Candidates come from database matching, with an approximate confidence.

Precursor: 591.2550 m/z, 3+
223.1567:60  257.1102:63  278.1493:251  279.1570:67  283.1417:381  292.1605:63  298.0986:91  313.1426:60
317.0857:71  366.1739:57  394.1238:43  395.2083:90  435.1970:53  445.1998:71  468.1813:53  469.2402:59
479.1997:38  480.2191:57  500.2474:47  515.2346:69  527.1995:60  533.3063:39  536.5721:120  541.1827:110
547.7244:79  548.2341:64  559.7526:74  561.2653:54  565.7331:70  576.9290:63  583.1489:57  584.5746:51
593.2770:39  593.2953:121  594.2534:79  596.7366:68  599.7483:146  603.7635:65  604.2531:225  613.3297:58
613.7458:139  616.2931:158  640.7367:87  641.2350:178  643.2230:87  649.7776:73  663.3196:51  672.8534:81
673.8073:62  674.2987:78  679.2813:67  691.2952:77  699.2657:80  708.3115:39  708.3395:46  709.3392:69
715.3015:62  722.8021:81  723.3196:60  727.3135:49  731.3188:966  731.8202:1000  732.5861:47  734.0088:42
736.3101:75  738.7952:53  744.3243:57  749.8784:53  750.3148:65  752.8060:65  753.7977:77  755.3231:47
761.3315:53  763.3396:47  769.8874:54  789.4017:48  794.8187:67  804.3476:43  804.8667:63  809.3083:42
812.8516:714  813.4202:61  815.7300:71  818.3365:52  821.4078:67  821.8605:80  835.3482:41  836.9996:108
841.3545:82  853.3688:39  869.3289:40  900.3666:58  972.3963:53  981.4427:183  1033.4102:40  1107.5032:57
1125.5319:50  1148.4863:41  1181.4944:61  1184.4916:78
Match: FYDDLHC[Carbamidomethyl]IDISDMK
Match confidence: 99%
Molecular formula: C77H114N18O26S2; Monoisotopic mass: 1770.7593 Da; Error: -9.1 ppm; Matched intensity: 44%; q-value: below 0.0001; Source protein: Rab9 effector protein with kelch motifs (RABEPK, Q7Z6M1); Measured neutral mass: 1770.743 Da
Peak identities: 278.1493 -> y2, 283.1417 -> a2, 366.1739 -> internal-DLH, 394.1238 -> internal-YDD, 480.2191 -> y4, 559.7526 -> y9^2, 593.2953 -> y5, 616.2931 -> y10^2, 673.8073 -> y11^2, 691.2952 -> y6-NH3, 708.3115 -> y6, 722.8021 -> y12-NH3^2, 731.3188 -> y12^2, 731.8202 -> y12^2 iso1, 804.3476 -> y13-NH3^2, 812.8516 -> y13^2, 821.4078 -> y7, 981.4427 -> y8

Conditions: Species sampled: Homo sapiens. Conditions of this sample: material: esophagogastric junction tissue. Digestion: trypsin. MS used: autoflex.